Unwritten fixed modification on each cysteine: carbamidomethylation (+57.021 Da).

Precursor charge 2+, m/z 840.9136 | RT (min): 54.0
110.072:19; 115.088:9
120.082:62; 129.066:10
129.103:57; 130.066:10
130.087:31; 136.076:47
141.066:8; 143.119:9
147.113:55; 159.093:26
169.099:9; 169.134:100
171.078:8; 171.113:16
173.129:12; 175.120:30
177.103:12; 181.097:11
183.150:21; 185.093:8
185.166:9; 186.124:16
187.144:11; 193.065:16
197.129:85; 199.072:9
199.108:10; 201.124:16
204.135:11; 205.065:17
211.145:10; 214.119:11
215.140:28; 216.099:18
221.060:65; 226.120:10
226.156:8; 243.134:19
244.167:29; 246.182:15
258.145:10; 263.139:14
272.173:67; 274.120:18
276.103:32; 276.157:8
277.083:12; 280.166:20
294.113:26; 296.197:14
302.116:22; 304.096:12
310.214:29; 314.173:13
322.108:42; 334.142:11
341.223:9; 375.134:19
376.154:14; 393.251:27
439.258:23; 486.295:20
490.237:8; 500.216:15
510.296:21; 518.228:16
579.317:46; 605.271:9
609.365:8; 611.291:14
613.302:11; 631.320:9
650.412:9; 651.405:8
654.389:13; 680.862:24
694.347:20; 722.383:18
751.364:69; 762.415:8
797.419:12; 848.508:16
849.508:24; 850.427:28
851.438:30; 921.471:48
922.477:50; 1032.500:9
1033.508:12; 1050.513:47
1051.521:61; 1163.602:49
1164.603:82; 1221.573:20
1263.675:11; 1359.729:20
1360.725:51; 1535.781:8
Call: M(+31.99)GTPVLEAVGDGEFVK
Assignment confidence: 0.90
Monoisotopic mass: 1679.8076 Da | Error: +3.0 ppm | Bonds covered: 12 of 15 | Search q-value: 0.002 | Organism: Homo sapiens | Observed mass: 1679.813 Da | Residues the ladder does not order: M1-G2, P4-V5, G12-E13
Explained peaks: 120.082 [immonium F]; 129.103 [y1-H2O]; 130.087 [y1-NH3]; 147.113 [y1]; 193.065 [a2]; 221.060 [b2]; 246.182 [y2]; 294.113 [a3]; 304.096 [b3-H2O]; 310.214 [internal PVL]; 314.173 [internal LEA]; 322.108 [b3]; 334.142 [internal GEF]; 393.251 [y3]; 439.258 [internal PVLE]; 490.237 [a5]; 500.216 [b5-H2O]; 510.296 [internal PVLEA]; 518.228 [b5]; 579.317 [y5]; 609.365 [internal PVLEAV]; 613.302 [b6-H2O]; 631.320 [b6]; 694.347 [y6]; 722.383 [y14-NH3++]; 751.364 [y7]; 850.427 [y8]; 851.438 [y8 M+1]; 921.471 [y9]; 922.477 [y9 M+1]; 1032.500 [y10-H2O]; 1033.508 [y10-H2O M+1]; 1050.513 [y10]; 1051.521 [y10 M+1]; 1163.602 [y11]; 1359.729 [y13]

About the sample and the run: Biological source: Homo sapiens. For digestion, trypsin was used. Instrument: Q Exactive; fragmentation: HCD.